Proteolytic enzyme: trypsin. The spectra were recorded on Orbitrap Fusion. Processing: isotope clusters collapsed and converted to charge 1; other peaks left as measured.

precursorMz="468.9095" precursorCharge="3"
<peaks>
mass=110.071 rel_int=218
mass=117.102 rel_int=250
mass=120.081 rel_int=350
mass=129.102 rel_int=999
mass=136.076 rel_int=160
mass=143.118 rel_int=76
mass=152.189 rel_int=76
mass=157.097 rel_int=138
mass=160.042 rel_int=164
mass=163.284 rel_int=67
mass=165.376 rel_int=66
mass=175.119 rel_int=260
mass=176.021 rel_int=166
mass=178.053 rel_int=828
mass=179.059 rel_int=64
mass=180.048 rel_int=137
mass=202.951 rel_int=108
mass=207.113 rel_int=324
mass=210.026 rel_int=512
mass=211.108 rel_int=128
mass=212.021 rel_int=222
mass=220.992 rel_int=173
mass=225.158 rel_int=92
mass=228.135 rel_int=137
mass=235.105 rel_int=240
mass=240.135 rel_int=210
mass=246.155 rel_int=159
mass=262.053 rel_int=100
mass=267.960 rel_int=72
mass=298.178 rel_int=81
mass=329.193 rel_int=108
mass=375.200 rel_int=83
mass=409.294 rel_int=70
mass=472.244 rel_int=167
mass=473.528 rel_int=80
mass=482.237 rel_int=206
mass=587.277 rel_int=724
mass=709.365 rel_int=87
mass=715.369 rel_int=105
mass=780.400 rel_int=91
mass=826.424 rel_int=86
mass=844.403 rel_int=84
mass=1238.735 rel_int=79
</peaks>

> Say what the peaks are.
175.119 y1 | 246.155 y2 | 375.200 y3 | 587.277 y5 | 715.369 y6 | 844.403 y7 | 472.244 y8^2+ | 228.135 b2 | 211.108 b2-NH3 | 120.081 imm. F

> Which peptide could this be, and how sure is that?
VQSFVEKPDEAR
ID confidence: 99%

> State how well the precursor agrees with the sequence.
Calc. m/z 468.9088, error +1.5 ppm.

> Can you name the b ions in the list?
b2.

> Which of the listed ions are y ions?
y1, y2, y3, y5, y6, y7 and y8.

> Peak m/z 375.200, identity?
Assignment for m/z 375.200: y3, i.e. the last 3 residues (EAR), charge 1+.